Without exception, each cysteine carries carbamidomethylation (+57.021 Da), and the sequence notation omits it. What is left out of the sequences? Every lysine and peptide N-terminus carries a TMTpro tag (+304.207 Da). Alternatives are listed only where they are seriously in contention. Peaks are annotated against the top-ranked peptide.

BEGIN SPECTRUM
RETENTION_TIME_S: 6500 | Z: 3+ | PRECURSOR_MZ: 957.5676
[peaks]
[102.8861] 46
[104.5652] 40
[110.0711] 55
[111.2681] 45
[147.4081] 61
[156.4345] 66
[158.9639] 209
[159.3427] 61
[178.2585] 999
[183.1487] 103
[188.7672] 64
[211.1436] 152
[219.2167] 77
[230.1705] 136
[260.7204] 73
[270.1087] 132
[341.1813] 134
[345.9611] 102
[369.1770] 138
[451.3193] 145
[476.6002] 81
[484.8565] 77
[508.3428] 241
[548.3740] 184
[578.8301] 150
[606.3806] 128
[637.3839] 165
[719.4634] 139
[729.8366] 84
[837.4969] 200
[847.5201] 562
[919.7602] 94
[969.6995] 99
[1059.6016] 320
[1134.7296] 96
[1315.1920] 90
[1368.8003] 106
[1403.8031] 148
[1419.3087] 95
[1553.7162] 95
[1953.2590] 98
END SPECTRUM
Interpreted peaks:
451.3193	y1 +K
508.3428	y2 +G
637.3839	y3 +E
837.4969	y5 +SL
1403.8031	y11
606.3806	b3 +SLT
719.4634	b4 +I
847.5201	b5 +Q
1059.6016	b7 +PD
1368.8003	b10 +PIV
270.1087	internal PGD
369.1770	internal VPGD
Candidate: SLTIQPDPIVVPGDVVVSLEGK (90%)
Theoretical neutral mass: 2869.6662 Da; Mass error: +5.2 ppm; Backbone bonds with an ion: 10 of 21; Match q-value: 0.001; Species: Mus musculus; Order not fixed by the main ion series: S1-T3, P6-D7, P8-V10, P12-V17, S18-L19

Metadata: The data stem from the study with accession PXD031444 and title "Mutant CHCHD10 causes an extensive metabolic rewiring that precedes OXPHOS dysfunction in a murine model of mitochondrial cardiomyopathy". The sample was taken from Mus musculus. The sample: material: heart. Proteolysis was carried out with trypsin. The mass spectrometer used was Orbitrap Fusion Lumos, with HCD as the fragmentation method.